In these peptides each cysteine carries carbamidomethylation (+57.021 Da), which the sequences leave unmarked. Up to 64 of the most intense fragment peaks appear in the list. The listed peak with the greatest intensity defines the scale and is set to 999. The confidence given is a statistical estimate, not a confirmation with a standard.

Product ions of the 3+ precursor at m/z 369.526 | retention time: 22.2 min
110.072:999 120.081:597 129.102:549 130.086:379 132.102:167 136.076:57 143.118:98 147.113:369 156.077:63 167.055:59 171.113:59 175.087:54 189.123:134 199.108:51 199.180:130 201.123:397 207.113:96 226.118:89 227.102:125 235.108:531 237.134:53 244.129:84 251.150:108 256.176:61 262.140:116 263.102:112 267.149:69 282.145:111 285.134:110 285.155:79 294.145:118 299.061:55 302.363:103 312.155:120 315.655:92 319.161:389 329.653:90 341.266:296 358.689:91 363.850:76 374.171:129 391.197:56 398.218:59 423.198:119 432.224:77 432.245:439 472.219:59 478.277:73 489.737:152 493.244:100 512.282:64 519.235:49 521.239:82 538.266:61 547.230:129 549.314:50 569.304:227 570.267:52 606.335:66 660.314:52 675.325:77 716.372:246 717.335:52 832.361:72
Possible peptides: {"KDFFHLGDK": 0.99}
PTMs: none; Calculated mass: 1105.5556 Da; Bonds covered: 8 of 8; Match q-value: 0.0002; Protein match: Uncharacterized protein (JBJ86_13965, A0A128R001); Position in protein: 27-35; Organism: Legionella pneumophila; Observed mass: 1105.556 Da; Specificity: one end was not made by the enzyme
Assignments:
110.072 999 immonium H
120.081 597 immonium F
129.102 549 y1-H2O
130.086 379 y1-NH3
132.102 167 unassigned
136.076 57 unassigned
143.118 98 int(LG-CO)
147.113 369 y1
156.077 63 unassigned
167.055 59 unassigned
171.113 59 int(LG)
175.087 54 unassigned
189.123 134 unassigned
199.108 51 unassigned
199.180 130 unassigned
201.123 397 unassigned
207.113 96 unassigned
226.118 89 b2-H2O
227.102 125 b2-NH3
235.108 531 int(DF-CO)
237.134 53 unassigned
244.129 84 b2
251.150 108 int(HL)
256.176 61 unassigned
262.140 116 y2
263.102 112 int(DF)
267.149 69 unassigned
282.145 111 unassigned
285.134 110 int(FH)
285.155 79 y5 2+
294.145 118 unassigned
299.061 55 unassigned
302.363 103 unassigned
312.155 120 unassigned
315.655 92 unassigned
319.161 389 y3
329.653 90 b5-NH3 2+
341.266 296 unassigned
358.689 91 y6 2+
363.850 76 precursor-NH3 3+
374.171 129 b3-NH3
391.197 56 b3
398.218 59 int(FHL)
423.198 119 int(HLGD)
432.224 77 y7 2+
432.245 439 y4
472.219 59 b8-NH3 2+
478.277 73 unassigned
489.737 152 y8 2+
493.244 100 unassigned
512.282 64 unassigned
519.235 49 unassigned
521.239 82 b4-NH3
538.266 61 b4
547.230 129 int(DFFH)
549.314 50 unassigned
569.304 227 y5
570.267 52 unassigned
606.335 66 unassigned
660.314 52 unassigned
675.325 77 b5
716.372 246 y6
717.335 52 unassigned
832.361 72 unassigned

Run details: The sample was sourced from Legionella pneumophila. Digestion of the proteins employed trypsin. Instrument: Q Exactive; fragmentation: HCD.